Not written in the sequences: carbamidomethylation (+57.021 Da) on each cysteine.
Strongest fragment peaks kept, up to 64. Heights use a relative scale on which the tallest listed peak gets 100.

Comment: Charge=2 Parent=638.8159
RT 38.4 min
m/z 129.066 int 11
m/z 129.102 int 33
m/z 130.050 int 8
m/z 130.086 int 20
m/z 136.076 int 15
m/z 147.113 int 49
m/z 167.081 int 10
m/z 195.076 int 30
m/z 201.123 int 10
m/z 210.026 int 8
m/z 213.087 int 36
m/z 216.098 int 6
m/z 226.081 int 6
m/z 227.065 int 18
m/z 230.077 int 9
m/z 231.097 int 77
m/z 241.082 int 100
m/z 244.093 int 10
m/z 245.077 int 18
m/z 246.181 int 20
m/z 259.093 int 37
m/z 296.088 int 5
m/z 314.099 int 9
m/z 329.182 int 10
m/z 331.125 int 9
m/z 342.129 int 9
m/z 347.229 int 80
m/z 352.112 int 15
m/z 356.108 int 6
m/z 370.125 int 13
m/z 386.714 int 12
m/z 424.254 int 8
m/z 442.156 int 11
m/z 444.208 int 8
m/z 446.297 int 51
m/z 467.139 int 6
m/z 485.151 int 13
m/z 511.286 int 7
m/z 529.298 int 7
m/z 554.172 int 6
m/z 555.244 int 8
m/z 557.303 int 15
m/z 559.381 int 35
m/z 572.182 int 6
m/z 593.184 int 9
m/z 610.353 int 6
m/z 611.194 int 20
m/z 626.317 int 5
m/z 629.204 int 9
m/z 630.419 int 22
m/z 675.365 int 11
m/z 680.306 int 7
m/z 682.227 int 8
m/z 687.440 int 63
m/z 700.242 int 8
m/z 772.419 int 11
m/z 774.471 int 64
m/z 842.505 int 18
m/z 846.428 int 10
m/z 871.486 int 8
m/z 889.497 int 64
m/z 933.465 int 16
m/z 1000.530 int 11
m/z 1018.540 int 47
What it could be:
1. EEEDSGAIVTVK (99%)
Error: -1.7 ppm
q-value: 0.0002
Protein match: Glycinin G2 (GY2, P04405)
Protein positions: 245-256
Taxon: Glycine max
Precursor neutral mass: 1275.617 Da
Cleavage: one end was not made by the enzyme
Residues the ladder does not order: none
Fragment annotation:
y1	147.113
y2	246.181
y3	347.229
y4	446.297
y5	559.381
y6	630.419
y7	687.440
y8	774.471
y9	889.497
y10	1018.540
b2	259.093
y1-H2O	129.102
y1-NH3	130.086
y9-H2O	871.486
y10-H2O	1000.530
b2-H2O	241.082
b3-H2O	370.125
b4-H2O	485.151
b5-H2O	572.182
b6-H2O	629.204
b7-H2O	700.242
a2	231.097
internal-GA	129.066
internal-VT	201.123
internal-SGA	216.098
internal-ED-H2O	227.065
internal-ED	245.077
internal-SGAI	329.182
internal-DSGA	331.125

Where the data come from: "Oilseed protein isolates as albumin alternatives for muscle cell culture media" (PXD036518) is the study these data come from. Recorded for this sample: organism: Glycine max; material: soybean protein isolate; extract: alkaline extraction, acid precipitation, soluble at pH 7.2, ultrafiltration 3 kDa. Peptides were generated by digestion with trypsin. Acquisition: HCD on Orbitrap Exploris 480.